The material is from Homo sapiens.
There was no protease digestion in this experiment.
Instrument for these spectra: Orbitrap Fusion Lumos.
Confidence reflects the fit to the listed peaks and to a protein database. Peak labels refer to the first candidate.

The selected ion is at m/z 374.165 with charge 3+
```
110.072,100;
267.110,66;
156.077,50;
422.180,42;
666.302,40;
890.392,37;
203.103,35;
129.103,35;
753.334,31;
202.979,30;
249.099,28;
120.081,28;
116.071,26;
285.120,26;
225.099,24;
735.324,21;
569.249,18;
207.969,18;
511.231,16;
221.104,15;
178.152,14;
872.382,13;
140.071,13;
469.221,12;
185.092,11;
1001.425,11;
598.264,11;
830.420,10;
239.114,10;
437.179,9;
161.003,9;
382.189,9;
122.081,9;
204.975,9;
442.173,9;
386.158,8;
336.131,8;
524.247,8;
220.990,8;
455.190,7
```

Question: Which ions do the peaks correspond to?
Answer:
- 156.077: y1
- 285.120: y2
- 422.180: y3
- 569.249: y4
- 666.302: y5
- 753.334: y6
- 890.392: y7
- 455.190: b4
- 267.110: y2-H2O
- 735.324: y6-H2O
- 872.382: y7-H2O
- 1001.425: y8-H2O
- 437.179: b4-H2O
- 203.103: a2
- 185.092: int SP
- 225.099: int HS
- 382.189: int PFH
- 469.221: int HSPF
- 511.231: int PFHE
- 110.072: imm. H
- 120.081: imm. F

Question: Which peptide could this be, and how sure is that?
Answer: TEHSPFHEH
P(correct): 99%

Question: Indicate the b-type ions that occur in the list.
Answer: b4.

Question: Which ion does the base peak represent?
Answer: The ion imm. H gives the peak at m/z 110.072; it corresponds to the immonium ion of histidine.